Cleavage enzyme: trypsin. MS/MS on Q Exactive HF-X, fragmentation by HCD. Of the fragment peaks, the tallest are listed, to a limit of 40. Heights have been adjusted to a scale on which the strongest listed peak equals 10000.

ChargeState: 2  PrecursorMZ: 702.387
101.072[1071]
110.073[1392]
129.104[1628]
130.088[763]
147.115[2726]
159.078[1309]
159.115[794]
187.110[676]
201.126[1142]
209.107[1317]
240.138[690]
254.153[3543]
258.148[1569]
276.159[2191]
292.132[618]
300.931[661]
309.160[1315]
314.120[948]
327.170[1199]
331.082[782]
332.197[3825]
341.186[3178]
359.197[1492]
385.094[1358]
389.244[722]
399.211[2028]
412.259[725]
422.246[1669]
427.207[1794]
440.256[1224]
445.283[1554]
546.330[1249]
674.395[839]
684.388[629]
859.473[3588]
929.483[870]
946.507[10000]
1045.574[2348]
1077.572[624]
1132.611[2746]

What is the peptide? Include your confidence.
{"GTLSVSGQQTIGQK": "99%"}

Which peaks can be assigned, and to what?
  101.072 imm. Q
  129.104 y1-H2O
  130.088 y1-NH3
  147.115 y1
  159.078 b2
  159.115 int(SV-CO)
  187.110 int(SV)
  201.126 int(LS)
  254.153 b3-H2O
  258.148 y2-NH3
  332.197 y3
  341.186 b4-H2O
  359.197 b4
  440.256 b5-H2O
  445.283 y4
  546.330 y5
  674.395 y6
  859.473 y8
  929.483 y9-NH3
  946.507 y9
  1045.574 y10
  1132.611 y11

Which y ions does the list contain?
y1, y3, y4, y5, y6, y8, y9, y10 and y11.

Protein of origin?
histidine kinase (walK, A0AB35G1M1, Leuconostoc gelidum), residues 102 to 115 (shared; other genes: 1).

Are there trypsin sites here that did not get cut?
The peptide contains none.

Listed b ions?
b2 and b4.